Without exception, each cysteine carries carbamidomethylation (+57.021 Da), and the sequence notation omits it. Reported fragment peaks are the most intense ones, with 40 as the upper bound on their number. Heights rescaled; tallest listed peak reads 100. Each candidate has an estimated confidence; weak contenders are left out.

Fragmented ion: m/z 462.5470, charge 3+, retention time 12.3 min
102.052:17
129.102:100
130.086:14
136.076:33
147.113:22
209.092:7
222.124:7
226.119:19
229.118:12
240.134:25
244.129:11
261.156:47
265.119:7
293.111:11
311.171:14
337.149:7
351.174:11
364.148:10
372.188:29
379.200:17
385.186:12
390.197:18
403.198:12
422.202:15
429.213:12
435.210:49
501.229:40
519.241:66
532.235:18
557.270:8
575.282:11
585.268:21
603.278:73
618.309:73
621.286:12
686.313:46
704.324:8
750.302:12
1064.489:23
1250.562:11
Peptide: EKYEAM(+15.99)VEENK
Probability: 0.99
Mods: oxidation on M6
Formula: C58H92N14O23S
Calculated monoisotopic mass: 1384.6180 Da
Precursor mass error: +0.8 ppm
Cleavages seen: 6 of 10
Organism: Sordaria macrospora
Measured neutral mass: 1384.619 Da
Order not fixed by the main ion series: E1-A5
Matched peaks: 129.10: y1-H2O, 130.09: y1-NH3, 136.08: imm Y, 147.11: y1, 229.12: int(VE), 240.13: b2-H2O, 244.13: y2-NH3, 261.16: y2, 265.12: int(YE-CO), 293.11: int(YE), 364.15: int(YEA), 372.19: y3-H2O, 390.20: y3, 403.20: b3-H2O, 501.23: y4-H2O, 519.24: y4, 532.24: b4-H2O, 603.28: b5-H2O, 618.31: y5, 621.29: b5, 704.32: b6-CH4SO, 1064.49: y9-CH4SO

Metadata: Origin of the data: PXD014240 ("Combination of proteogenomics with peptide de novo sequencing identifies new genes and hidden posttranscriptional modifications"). Organism(s): Sordaria macrospora. Conditions of this sample: strain: R19027 (wild type); genotype: wild type; genome: PRJNA391581; material: mycelium; time: 7 days; medium: BMM liquid medium; method: trypsin digestion, pH 8. Peptides were generated by digestion with trypsin.